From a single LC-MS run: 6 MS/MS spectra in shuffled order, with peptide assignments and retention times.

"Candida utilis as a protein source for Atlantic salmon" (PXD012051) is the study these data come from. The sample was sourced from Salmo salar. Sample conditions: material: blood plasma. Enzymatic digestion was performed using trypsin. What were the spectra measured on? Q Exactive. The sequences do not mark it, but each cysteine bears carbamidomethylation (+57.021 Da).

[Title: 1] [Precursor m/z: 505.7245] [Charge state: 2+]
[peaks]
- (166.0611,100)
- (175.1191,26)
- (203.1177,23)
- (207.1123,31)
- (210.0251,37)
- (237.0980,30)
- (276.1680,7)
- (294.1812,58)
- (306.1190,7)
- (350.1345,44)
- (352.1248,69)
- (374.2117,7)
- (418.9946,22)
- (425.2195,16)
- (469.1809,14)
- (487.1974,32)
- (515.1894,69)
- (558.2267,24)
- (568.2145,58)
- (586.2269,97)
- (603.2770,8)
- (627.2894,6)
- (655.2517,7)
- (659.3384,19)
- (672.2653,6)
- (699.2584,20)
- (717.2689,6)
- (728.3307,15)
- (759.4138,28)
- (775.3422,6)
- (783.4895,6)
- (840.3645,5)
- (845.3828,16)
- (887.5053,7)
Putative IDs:
#1 (fo)-HADYAMFK | good
What each peak is: 294.1812 (y2); 425.2195 (y3); 845.3828 (y7); 166.0611 (b1); 237.0980 (b2); 352.1248 (b3); 515.1894 (b4); 586.2269 (b5); 717.2689 (b6); 276.1680 (y2-H2O); 568.2145 (b5-H2O); 699.2584 (b6-H2O); 350.1345 (b6-H2O++); 487.1974 (a4); 558.2267 (a5)
Elution time: 56.6 minutes

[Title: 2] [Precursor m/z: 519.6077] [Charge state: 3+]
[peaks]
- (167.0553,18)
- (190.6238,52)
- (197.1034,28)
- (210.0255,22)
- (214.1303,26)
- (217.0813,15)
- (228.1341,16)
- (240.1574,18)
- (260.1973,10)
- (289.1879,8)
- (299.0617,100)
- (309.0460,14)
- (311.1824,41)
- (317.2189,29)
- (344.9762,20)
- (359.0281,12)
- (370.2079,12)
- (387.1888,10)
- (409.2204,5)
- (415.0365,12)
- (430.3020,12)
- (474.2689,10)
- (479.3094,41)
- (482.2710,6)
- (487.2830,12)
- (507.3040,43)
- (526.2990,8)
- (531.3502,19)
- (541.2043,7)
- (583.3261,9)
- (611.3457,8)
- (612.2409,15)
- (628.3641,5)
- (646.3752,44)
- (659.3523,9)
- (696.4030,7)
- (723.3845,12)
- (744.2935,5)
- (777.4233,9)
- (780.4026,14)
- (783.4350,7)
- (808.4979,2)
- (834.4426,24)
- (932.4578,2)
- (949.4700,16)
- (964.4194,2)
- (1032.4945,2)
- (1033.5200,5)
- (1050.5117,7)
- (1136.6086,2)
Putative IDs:
#1 GRPPVTDGMDTLGLK | firm
What each peak is: 260.1973 (y2); 317.2189 (y3); 430.3020 (y4); 531.3502 (y5); 646.3752 (y6); 777.4233 (y7); 834.4426 (y8); 949.4700 (y9); 1050.5117 (y10); 214.1303 (b2); 311.1824 (b3); 507.3040 (b5); 723.3845 (b7); 780.4026 (b8); 628.3641 (y6-H2O); 1032.4945 (y10-H2O); 197.1034 (b2-NH3); 479.3094 (a5); 217.0813 (int(TD)); 387.1888 (int(DTLG))
Elution time: 61.1 minutes

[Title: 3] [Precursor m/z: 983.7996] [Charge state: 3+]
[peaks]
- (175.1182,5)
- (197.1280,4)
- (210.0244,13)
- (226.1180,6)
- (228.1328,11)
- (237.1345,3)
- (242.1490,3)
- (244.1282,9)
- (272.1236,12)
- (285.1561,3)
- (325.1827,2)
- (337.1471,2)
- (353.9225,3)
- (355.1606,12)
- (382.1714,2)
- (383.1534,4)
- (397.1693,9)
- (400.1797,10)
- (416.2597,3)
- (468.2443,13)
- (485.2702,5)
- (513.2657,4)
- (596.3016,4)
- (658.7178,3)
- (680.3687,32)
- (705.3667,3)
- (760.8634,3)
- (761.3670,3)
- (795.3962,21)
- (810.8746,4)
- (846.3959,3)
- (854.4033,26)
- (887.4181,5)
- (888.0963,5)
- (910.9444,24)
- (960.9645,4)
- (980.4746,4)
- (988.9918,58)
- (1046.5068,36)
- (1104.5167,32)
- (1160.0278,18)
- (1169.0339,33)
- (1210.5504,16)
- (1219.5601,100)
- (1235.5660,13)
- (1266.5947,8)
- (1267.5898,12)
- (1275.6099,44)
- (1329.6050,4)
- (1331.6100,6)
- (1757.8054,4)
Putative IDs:
#1 N(deam)GVQLTEDDGVLSTGARPNNDDTYQIR | good
What each peak is: 175.1182 (y1); 416.2597 (y3); 680.3687 (y5); 795.3962 (y6); 1235.5660 (y10); 810.8746 (y14++); 854.4033 (y15++); 910.9444 (y16++); 988.9918 (y18++); 1046.5068 (y19++); 1275.6099 (y23++); 272.1236 (b3); 400.1797 (b4); 513.2657 (b5); 1329.6050 (b13); 1331.6100 (b25++); 980.4746 (y18-NH3++); 1160.0278 (y21-NH3++); 1210.5504 (y22-NH3++); 1266.5947 (y23-H2O++); 382.1714 (b4-H2O); 383.1534 (b4-NH3); 596.3016 (b6-H2O); 244.1282 (a3); 485.2702 (a5); 228.1328 (int(VQ)); 242.1490 (int(QL)); 285.1561 (int(GVQ))
Elution time: 86.0 minutes

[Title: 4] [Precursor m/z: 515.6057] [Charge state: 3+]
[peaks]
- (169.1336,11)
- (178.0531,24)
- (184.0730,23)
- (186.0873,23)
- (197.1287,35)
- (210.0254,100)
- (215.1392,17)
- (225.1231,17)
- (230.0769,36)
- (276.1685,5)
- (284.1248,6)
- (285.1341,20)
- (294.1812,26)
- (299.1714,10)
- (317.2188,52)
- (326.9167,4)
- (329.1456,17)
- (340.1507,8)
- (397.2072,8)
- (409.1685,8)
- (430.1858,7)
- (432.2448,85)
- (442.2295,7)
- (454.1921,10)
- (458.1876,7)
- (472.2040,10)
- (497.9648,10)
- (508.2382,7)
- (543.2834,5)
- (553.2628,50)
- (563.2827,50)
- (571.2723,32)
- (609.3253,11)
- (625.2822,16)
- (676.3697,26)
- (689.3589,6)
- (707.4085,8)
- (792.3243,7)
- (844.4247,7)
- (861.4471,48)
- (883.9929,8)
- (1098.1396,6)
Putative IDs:
#1 EIDNVIGQLMN(deam)GLK | firm
What each peak is: 317.2188 (y3); 432.2448 (y4); 563.2827 (y5); 676.3697 (y6); 861.4471 (y8); 472.2040 (b4); 571.2723 (b5); 844.4247 (y8-NH3); 225.1231 (b2-H2O); 340.1507 (b3-H2O); 454.1921 (b4-H2O); 553.2628 (b5-H2O); 215.1392 (a2); 186.0873 (int(GQ)); 230.0769 (int(DN)); 299.1714 (int(IGQ)); 329.1456 (int(DNV)); 442.2295 (int(IDNV))
Elution time: 111.5 minutes

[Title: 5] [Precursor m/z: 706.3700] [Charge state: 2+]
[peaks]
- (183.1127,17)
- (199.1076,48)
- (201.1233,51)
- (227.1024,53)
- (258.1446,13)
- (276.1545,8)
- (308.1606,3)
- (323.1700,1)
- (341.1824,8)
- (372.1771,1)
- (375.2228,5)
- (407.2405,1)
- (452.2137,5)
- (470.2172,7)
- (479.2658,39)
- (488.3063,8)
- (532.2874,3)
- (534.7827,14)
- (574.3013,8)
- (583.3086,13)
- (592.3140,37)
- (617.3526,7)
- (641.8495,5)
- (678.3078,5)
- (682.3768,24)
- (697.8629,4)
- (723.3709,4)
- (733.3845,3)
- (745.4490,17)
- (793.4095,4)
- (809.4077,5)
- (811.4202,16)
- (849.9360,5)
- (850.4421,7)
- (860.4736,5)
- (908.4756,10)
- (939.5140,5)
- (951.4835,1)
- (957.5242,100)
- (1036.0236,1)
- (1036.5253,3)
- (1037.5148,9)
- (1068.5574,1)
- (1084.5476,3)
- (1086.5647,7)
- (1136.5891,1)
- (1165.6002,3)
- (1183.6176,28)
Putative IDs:
#1 EVPEPDKELVEK | firm
What each peak is: 276.1545 (y2); 375.2228 (y3); 488.3063 (y4); 617.3526 (y5); 745.4490 (y6); 860.4736 (y7); 957.5242 (y8); 479.2658 (y8++); 1086.5647 (y9); 1183.6176 (y10); 592.3140 (y10++); 641.8495 (y11++); 1037.5148 (b9); 1136.5891 (b10); 258.1446 (y2-H2O); 939.5140 (y8-H2O); 1068.5574 (y9-H2O); 534.7827 (y9-H2O++); 1165.6002 (y10-H2O); 583.3086 (y10-H2O++); 308.1606 (b3-H2O); 201.1233 (a2); 697.8629 (precursor-NH3++); 199.1076 (int(PE-CO)); 227.1024 (int(PE)); 341.1824 (int(PDK)); 682.3768 (int(PDKELV))
Elution time: 43.7 minutes

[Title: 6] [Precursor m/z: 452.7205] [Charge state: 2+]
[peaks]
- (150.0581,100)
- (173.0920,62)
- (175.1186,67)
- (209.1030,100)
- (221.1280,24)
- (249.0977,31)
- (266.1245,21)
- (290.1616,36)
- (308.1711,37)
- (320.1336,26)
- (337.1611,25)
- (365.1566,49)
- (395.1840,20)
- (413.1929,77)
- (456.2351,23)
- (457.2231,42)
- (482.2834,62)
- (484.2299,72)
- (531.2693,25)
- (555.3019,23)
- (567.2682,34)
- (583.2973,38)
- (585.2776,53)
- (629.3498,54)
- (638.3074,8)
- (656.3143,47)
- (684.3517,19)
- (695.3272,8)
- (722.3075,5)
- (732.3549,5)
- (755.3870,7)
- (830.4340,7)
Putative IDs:
#1 ATFQHAVM | firm
What each peak is: 150.0581 (y1); 457.2231 (y4); 732.3549 (y6); 173.0920 (b2); 585.2776 (b5); 656.3143 (b6); 755.3870 (b7); 567.2682 (b5-H2O); 638.3074 (b6-H2O); 308.1711 (int(HAV)); 337.1611 (int(QHA)); 413.1929 (int(FQH)); 484.2299 (int(FQHA))
Elution time: 41.5 minutes